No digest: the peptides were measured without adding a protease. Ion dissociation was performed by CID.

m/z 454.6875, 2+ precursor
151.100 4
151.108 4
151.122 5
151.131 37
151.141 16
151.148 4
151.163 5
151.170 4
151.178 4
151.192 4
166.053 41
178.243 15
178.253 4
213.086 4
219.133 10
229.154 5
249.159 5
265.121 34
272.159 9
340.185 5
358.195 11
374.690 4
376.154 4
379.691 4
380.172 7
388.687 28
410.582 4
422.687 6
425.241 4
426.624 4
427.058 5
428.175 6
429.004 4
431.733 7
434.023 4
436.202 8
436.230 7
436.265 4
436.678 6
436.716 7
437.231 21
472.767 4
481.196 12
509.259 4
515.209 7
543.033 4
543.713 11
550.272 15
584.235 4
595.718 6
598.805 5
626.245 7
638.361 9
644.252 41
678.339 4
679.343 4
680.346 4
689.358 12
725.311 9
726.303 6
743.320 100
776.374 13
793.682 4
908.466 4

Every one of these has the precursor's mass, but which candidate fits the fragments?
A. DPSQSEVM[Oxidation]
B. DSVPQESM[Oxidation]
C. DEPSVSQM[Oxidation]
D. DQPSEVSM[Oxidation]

A.

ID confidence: 99%
Identified fragments: 166.053 [y1], 265.121 [y2], 481.196 [y4], 213.086 [b2], 428.175 [b4], 515.209 [b5], 644.252 [b6], 743.320 [b7], 376.154 [y3-H2O], 626.245 [b6-H2O], 725.311 [b7-H2O], 422.687 [precursor-CH4SO 2+]